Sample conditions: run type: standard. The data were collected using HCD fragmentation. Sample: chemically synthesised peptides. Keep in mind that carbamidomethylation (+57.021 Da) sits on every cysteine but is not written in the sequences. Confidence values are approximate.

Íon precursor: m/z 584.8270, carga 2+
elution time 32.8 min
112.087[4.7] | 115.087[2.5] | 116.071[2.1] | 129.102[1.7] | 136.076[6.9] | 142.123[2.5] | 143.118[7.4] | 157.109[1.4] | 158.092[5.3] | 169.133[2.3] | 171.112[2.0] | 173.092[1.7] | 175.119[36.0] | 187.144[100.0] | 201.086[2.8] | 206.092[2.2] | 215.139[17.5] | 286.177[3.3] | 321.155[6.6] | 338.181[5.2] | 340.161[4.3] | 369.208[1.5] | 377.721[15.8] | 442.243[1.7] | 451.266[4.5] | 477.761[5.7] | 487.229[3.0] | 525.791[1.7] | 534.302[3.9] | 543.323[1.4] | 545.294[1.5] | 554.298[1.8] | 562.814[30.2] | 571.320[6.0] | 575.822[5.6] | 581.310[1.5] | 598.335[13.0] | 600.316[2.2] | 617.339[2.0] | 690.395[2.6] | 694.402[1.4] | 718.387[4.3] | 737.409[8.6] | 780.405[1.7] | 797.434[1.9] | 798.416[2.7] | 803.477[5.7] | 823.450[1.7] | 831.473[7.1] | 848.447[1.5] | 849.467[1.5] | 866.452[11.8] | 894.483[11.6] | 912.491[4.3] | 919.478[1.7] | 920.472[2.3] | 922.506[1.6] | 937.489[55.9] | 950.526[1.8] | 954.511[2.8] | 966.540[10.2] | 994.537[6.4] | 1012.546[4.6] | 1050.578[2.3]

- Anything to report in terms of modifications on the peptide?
  Negative.

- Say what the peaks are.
  112.09 = immonium R-NH3, 136.08 = immonium Y, 157.11 = y1-H2O, 158.09 = y1-NH3, 173.09 = int AE-CO, 175.12 = y1, 187.14 = a2, 201.09 = int AE, 215.14 = b2, 286.18 = b3, 321.16 = y2-NH3, 338.18 = y2, 369.21 = y5-NH3++, 377.72 = y5++, 442.24 = y6++, 451.27 = y3, 477.76 = y7++, 525.79 = y8-NH3++, 534.30 = y8++, 543.32 = a5, 554.30 = b5-NH3, 571.32 = b5, 575.82 = p-H2O++, 581.31 = y4-NH3, 598.34 = y4, 690.40 = a6, 718.39 = b6, 737.41 = y5-NH3, 803.48 = a7, 831.47 = b7, 866.45 = y6-NH3, 937.49 = y7-NH3, 954.51 = y7, 966.54 = a8, 994.54 = b8, 1050.58 = y8-NH3

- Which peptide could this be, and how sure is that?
  TIAERFLYR
Probability correct: 99%